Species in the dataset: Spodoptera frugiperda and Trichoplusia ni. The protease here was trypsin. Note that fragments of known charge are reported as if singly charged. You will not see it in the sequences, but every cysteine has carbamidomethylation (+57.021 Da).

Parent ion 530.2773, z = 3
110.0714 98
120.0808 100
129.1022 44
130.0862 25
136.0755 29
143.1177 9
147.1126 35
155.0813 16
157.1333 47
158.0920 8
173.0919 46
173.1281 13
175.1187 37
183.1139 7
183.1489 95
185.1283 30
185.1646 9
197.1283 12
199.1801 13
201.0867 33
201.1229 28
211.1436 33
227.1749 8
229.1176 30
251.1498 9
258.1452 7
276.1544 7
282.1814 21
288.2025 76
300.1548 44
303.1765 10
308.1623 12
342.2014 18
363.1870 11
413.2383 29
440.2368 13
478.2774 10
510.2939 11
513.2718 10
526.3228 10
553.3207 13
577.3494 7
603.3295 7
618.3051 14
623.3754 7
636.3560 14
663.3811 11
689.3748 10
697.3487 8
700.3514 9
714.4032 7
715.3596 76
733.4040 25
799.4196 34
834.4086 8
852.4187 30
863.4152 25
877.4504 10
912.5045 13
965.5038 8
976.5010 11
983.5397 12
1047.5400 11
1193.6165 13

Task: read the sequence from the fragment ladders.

The neutral mass is 1587.810 Da for the 3+ precursor at m/z 530.2773.

Reading the y ions from the C-terminus, with water plus a proton (19.018) as the start:
y1 175.1187: +156.1009 = R
y2 303.1765: +128.0578 = Q
y3 440.2368: +137.0603 = H
y4 553.3207: +113.0839 = L/I
y5 700.3514: +147.0307 = M(+15.99)
y6 863.4152: +163.0638 = Y
y7 976.5010: +113.0858 = L/I
y8 1047.5400: +71.0390 = A
Step from the final y ion to the whole peptide (MH+): 541.28 = a stretch of undetermined residues

That gives (541.28 Da)ALYM(+15.99)LHQR; these steps do not settle the rest. Any L could be I.

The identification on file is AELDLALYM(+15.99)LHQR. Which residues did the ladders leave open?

541.28 = AELDL (calculated 541.275)
Its calculated mass is 1587.808 Da, and the precursor gives 1587.810.

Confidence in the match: 0.99
Peak annotations: {"y1": 175.1187, "y2": 303.1765, "y3": 440.2368, "y4": 553.3207, "y5": 700.3514, "y6": 863.4152, "y7": 976.5010, "y8": 1047.5400, "b2": 201.0867, "y1-NH3": 158.0920, "y5-CH4SO": 636.3560, "y6-CH4SO": 799.4196, "y7-CH4SO": 912.5045, "y8-CH4SO": 983.5397, "a2": 173.0919, "internal-DLA": 300.1548, "internal-LDL": 342.2014, "internal-LDLA": 413.2383, "immonium H": 110.0714, "immonium Y": 136.0755}